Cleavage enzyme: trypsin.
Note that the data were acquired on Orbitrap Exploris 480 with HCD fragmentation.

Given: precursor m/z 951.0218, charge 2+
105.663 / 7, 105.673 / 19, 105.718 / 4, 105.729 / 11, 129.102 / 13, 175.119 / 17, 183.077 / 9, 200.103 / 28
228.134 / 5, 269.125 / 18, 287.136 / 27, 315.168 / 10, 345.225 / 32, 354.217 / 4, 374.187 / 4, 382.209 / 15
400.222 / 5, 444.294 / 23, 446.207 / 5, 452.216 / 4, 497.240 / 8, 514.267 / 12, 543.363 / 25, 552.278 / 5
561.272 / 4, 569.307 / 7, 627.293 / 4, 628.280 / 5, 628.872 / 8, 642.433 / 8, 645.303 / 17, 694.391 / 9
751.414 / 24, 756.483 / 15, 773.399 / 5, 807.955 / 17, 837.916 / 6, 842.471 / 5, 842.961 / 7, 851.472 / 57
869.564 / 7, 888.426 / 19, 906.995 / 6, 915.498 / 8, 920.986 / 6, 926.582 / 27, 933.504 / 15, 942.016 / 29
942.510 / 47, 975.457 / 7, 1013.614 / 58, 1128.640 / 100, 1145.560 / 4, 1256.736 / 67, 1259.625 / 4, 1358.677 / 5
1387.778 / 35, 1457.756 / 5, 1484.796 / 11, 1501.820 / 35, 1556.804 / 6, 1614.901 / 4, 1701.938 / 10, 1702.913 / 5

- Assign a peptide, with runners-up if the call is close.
  AQSLNMKDSGLNVVVGLR [high, 99%]

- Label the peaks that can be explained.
  175.119: y1
183.077: b2-NH3
200.103: b2
228.134: int. LN
269.125: b3-H2O
287.136: b3
315.168: int. SLN
345.225: y3
374.187: int. NMK
382.209: b4-H2O
400.222: b4
444.294: y4
446.207: int. SLNM
497.240: b5-NH3
514.267: b5
543.363: y5
627.293: b6-H2O
628.280: b6-NH3
628.872: y12^2
642.433: y6
645.303: b6
694.391: y13^2
751.414: y14^2
773.399: b7
807.955: y15^2
842.471: y16-H2O^2
842.961: y16-NH3^2
851.472: y16^2
869.564: y8
888.426: b8
906.995: y17-NH3^2
915.498: y17^2
926.582: y9
942.016: p-H2O^2
942.510: p-NH3^2
975.457: b9
1013.614: y10
1128.640: y11
1145.560: b11
1256.736: y12
1358.677: b13
1387.778: y13
1457.756: b14
1484.796: y14-NH3
1501.820: y14
1556.804: b15
1614.901: y15
1701.938: y16

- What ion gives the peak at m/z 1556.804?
  That's b15 at m/z 1556.804, in other words the first 15 residues (AQSLNMKDSGLNVVV), charge 1+.

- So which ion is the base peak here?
  The peak at m/z 1128.640 is y11: the last 11 residues (DSGLNVVVGLR), charge 1+.